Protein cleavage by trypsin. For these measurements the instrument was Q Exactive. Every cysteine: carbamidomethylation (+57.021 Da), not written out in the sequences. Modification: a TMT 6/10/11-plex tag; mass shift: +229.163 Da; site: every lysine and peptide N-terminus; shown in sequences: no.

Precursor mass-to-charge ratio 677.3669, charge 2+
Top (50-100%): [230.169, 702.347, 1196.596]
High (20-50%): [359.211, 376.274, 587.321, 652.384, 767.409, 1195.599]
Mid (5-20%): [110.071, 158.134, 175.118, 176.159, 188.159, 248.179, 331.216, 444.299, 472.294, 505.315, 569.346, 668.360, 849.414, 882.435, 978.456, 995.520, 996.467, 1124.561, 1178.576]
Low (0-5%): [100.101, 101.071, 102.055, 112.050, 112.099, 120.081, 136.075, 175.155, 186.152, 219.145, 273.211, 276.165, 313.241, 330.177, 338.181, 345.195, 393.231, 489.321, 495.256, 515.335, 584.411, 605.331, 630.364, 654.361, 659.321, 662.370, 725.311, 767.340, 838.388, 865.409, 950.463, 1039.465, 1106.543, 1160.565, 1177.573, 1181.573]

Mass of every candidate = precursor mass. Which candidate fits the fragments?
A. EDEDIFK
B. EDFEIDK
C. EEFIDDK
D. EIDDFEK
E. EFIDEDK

Answer: D
Tally of matched b and y ions: 4 for A, 4 for B, 4 for C, 12 for D and 4 for E.

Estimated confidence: firm, 99%
Peak identities: 102.055 imm(E); 120.081 imm(F); 230.169 tag ion; 331.216 a1; 359.211 b1; 376.274 y1; 444.299 a2; 472.294 b2; 505.315 y2; 587.321 b3; 652.384 y3; 668.360 p-18^2; 702.347 b4; 767.409 y4; 849.414 b5; 865.409 y5-17; 882.435 y5; 950.463 a6; 978.456 b6; 995.520 y6